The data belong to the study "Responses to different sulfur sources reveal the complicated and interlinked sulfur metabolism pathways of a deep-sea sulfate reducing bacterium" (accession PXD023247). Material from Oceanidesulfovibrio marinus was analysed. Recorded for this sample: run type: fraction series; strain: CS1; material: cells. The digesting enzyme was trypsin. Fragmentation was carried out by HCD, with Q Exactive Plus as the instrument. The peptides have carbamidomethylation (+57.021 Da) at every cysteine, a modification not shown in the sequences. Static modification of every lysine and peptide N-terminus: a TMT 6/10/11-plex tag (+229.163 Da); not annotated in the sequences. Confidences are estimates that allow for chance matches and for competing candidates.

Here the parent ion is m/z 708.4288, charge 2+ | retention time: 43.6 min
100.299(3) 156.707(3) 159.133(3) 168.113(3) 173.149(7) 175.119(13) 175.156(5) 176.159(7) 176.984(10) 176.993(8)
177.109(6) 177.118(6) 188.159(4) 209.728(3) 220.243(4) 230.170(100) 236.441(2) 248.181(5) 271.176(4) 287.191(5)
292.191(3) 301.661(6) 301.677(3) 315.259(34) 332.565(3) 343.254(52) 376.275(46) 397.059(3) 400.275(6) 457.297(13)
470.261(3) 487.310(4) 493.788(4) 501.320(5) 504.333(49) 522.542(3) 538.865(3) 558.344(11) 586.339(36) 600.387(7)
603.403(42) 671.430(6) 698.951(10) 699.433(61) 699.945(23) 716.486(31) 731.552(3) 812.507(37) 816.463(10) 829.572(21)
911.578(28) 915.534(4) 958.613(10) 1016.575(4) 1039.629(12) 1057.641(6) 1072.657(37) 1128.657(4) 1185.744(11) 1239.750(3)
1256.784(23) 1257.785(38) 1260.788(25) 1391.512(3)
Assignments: 175.119 is y1, 230.170 is cleaved tag, 271.176 is y2-NH3, 287.191 is b1, 400.275 is b2, 501.320 is b3, 600.387 is b4, 816.463 is b6, 915.534 is b7, 1016.575 is y10, 1128.657 is b10
Peptide call: GLTVSEVAAAIR - highly likely, 90%
PTMs: only the fixed ones | Molecular formula: C59[13C]4H111N16[15N]O19 | Calculated monoisotopic mass: 1414.8347 Da | Mass error: +5.9 ppm | Explained intensity: 17% | Bond coverage: 8 of 11 | Residues the ladder does not order: S5-E6
Likely co-fragmented peptide: INELLVQK/2 at m/z 707.96, with 376.275 is y1, 457.297 is b2, 504.333 is y2, 586.339 is b3, 603.403 is y3, 716.486 is y4, 812.507 is b5, 829.572 is y5, 911.578 is b6, 958.613 is y6, 1039.629 is b7, 1072.657 is y7